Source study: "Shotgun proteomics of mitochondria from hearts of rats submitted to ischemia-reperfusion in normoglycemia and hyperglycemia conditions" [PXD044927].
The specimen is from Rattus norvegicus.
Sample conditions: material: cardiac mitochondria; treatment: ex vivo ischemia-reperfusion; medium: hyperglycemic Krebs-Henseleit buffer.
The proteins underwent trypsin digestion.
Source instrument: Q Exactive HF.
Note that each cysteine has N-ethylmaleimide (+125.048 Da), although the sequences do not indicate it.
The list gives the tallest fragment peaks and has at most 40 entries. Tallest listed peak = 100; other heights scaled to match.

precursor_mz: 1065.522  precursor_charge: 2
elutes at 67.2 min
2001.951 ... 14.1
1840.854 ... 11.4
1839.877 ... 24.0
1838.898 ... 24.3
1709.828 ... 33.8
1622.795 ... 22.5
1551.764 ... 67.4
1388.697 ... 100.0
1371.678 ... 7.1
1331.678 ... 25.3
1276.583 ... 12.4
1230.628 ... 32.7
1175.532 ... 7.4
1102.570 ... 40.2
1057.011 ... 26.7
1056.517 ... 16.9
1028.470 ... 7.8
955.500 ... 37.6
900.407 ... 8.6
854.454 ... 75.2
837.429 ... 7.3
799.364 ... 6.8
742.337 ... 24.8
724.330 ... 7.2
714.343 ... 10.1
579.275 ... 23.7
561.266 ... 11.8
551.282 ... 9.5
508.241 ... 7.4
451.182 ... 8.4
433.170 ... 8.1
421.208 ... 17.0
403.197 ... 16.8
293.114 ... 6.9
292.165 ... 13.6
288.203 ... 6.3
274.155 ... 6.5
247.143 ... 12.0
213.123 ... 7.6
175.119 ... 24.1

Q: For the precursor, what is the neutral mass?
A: 2129.029 Da, the result of (m/z minus 1.00728) times 2.

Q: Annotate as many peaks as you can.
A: y1 +R (175.119), y2 +L (288.203), y6 (854.454), y7 +T (955.500), y8 +F (1102.570), y9 +Q (1230.628), y10 +T (1331.678), y11 +G (1388.697), y12 +Y (1551.764), y13 +A (1622.795), y14 +S (1709.828), y16 +YE (2001.951), b2 +KY (292.165), b3 +E (421.208), b4 +S (508.241), b5 +A (579.275), b6 +Y (742.337), b7 +G (799.364), b8 +T (900.407), b9 +Q (1028.470), b10 +F (1175.532), b11 +T (1276.583), y6-NH3 (837.429), y11-NH3 (1371.678), b2-H2O (274.155), b3-H2O (403.197), b5-H2O (561.266), b6-H2O (724.330), a5 (551.282), a6 (714.343), prec-H2O^2+ (1056.517), prec-NH3^2+ (1057.011), internal-YE (293.114), internal-YESA (451.182)

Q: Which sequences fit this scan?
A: KYESAYGTQFTPCQLLR
Posterior probability: 0.99

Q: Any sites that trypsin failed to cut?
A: 1: after K1.